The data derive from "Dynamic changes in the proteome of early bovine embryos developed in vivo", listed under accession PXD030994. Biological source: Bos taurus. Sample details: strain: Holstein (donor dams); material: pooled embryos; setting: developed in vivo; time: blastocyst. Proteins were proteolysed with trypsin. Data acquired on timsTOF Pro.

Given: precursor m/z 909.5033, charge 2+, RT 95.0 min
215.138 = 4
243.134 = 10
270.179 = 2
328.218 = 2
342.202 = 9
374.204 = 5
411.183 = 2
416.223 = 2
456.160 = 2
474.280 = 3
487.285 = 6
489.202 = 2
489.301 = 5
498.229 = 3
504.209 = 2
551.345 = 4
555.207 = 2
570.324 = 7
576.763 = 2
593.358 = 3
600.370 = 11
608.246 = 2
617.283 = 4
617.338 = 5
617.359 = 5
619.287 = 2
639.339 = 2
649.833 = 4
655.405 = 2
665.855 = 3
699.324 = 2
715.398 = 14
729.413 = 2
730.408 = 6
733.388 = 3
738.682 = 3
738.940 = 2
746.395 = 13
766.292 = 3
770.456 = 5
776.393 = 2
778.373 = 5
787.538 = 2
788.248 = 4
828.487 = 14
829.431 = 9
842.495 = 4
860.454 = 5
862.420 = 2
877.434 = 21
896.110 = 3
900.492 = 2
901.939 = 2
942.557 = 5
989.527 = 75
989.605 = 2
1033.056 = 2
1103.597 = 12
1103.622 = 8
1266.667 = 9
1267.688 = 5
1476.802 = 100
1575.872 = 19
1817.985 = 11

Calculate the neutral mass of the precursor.
Evaluating 2 × (m/z − 1.00728) gives 1816.992 Da.

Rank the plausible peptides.
1. IEVPLYLLMEQTQLK [very high]

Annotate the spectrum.
mz,ion
1476.802,y12
877.434,y7
1575.872,y13
828.487,b7
715.398,b6
746.395,y6
600.370,internal-PLYLL
243.134,b2
1266.667,y10
342.202,b3
1103.622,y9
487.285,internal-PLYL
730.408,y12-NH3 2+
617.359,y5
374.204,internal-PLY
489.301,y4
215.138,a2
900.492,p-H2O 2+

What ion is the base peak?
The ion observed at m/z 1476.802 is y12. It represents the last 12 residues (PLYLLMEQTQLK), charge 1+.

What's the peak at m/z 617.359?
The annotation at m/z 617.359 is y5, which stands for the last 5 residues (QTQLK), charge 1+.

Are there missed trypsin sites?
No missed sites.